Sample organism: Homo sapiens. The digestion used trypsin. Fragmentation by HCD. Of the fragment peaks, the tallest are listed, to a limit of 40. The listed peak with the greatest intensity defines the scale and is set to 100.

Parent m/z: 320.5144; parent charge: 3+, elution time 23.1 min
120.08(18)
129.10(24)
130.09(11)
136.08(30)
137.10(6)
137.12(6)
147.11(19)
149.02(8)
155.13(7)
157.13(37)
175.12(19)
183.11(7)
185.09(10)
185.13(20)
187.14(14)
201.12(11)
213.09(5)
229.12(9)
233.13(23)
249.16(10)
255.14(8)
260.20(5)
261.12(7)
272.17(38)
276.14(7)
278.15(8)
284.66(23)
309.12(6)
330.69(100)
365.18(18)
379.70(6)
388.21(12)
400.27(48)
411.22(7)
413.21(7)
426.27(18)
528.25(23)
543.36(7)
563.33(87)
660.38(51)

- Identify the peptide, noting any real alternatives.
  ALDPYKPR - very high

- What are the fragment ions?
  330.69 [y5 2+], 563.33 [y4], 660.38 [y5], 400.27 [y3], 272.17 [y2], 157.13 [a2], 136.08 [Y immonium], 233.13 [internal-PY-CO], 185.13 [b2], 175.12 [y1], 388.21 [y6 2+], 201.12 [internal-LD-CO], 185.09 [internal-DP-CO], 229.12 [internal-LD], 255.14 [y2-NH3], 261.12 [internal-PY], 379.70 [y6-NH3 2+], 213.09 [internal-DP]